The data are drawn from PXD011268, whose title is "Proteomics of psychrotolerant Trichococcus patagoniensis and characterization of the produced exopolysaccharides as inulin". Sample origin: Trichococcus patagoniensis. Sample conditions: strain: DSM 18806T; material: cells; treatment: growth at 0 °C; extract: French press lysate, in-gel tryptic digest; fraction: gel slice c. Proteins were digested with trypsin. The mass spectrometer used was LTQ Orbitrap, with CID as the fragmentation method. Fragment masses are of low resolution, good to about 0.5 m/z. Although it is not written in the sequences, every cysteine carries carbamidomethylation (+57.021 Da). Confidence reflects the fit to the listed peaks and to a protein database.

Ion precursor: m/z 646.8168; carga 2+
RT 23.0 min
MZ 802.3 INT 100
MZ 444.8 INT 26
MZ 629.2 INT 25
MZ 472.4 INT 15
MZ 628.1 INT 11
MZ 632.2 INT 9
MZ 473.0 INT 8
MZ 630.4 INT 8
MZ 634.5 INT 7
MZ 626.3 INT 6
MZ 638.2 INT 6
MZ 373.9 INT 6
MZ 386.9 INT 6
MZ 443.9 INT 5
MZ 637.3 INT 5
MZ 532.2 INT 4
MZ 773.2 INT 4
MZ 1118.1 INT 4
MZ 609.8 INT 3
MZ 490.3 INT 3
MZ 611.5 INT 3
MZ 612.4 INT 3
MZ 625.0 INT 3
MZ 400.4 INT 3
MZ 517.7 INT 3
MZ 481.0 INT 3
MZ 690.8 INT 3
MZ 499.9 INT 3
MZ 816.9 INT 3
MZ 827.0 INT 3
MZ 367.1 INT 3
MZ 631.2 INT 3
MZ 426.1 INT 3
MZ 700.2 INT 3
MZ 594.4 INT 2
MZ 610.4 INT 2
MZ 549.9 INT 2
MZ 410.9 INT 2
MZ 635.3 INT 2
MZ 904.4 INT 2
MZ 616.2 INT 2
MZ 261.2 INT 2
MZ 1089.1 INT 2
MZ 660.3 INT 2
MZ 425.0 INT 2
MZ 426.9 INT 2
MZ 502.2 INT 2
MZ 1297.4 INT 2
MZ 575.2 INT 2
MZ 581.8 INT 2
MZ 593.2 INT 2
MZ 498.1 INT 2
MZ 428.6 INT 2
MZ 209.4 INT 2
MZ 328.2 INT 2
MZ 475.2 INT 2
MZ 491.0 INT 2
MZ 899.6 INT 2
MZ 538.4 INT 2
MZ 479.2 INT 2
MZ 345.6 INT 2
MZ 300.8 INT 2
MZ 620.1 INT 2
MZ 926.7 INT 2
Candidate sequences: {"EM[Oxidation]DVPAGPLYGK": "strong"}
Monoisotopic mass: 1291.6118 Da
Error: +5.6 ppm
Bonds covered: 3 of 11
Protein match: Ribonuclease Z (rnz, A0A2T5IKC1)
Protein positions: 166-177
Order taken from the database: E1-V4, P5-A6, G7-L9, Y10-K12
Fragment matches: y3 (367.1), y6 (634.5), y8 (802.3), b4-H2O (473.0), y6 13C (635.3)